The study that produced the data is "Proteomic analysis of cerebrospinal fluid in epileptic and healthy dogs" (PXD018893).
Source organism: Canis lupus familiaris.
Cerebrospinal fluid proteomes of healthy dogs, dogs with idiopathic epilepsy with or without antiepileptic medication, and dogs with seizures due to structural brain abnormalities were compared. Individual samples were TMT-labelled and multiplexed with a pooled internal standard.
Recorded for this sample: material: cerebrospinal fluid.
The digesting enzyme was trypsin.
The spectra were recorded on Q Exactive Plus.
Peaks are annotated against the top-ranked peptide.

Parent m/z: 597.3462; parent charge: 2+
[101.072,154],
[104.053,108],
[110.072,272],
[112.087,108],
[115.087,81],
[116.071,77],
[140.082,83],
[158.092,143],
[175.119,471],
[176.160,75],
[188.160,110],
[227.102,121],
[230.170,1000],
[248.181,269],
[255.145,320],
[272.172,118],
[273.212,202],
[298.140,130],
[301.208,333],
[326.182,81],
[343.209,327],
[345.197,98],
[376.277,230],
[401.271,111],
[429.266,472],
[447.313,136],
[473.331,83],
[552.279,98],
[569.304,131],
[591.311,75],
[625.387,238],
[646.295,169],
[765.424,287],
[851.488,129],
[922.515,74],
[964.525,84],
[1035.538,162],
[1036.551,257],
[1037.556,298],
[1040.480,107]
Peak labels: {"101.072": "Q immonium", "112.087": "R-NH3 immonium", "158.092": "y1-NH3", "175.119": "y1", "227.102": "int PE", "230.170": "whole tag", "255.145": "y2-NH3", "272.172": "y2", "273.212": "a1", "298.140": "int PEA", "301.208": "b1", "326.182": "y3-NH3", "343.209": "y3", "401.271": "a2", "429.266": "b2", "552.279": "y5-NH3", "569.304": "y5", "591.311": "int PVPEAP", "625.387": "b4", "765.424": "y7", "851.488": "b6", "922.515": "b7"}
Candidate peptides: {"(+229.16)-AQPVPEAPR": "99%"}
Molecular formula: C50[13C]4H89N14[15N]O15 | Calculated mass: 1192.6767 Da | Error: +1.0 ppm | Share of listed intensity explained: 66% | Cleavages seen: 6 of 8 | Stretches of unproven order: P3-V4, P5-E6